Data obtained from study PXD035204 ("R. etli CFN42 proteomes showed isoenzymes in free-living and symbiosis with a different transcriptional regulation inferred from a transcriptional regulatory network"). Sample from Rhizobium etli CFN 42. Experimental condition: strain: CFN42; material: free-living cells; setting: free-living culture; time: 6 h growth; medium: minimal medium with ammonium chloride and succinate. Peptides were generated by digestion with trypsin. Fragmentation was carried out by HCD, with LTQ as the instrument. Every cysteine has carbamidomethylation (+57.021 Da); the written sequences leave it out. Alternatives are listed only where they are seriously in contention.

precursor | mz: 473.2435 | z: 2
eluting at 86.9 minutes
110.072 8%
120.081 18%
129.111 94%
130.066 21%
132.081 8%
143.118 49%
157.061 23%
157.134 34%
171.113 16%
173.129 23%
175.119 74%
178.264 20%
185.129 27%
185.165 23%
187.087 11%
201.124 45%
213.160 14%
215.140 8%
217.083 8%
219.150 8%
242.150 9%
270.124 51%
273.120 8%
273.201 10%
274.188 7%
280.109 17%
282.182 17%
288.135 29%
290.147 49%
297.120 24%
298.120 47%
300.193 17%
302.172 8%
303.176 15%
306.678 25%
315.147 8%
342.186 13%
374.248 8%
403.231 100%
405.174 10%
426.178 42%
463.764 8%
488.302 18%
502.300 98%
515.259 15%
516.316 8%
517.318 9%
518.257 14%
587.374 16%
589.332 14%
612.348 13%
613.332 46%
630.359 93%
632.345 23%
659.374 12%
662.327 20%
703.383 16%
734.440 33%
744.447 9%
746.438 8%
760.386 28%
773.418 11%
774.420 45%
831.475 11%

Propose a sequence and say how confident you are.
EWQVLDR
Certainty: confident, 99%
Close rivals: n/a

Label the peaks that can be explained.
175.119 is y1, 273.120 is y2-17, 288.135 is a2, 290.147 is y2, 298.120 is b2-18, 306.678 is y5-18(2+), 403.231 is y3, 426.178 is b3-18, 502.300 is y4, 612.348 is y5-18, 613.332 is y5-17, 630.359 is y5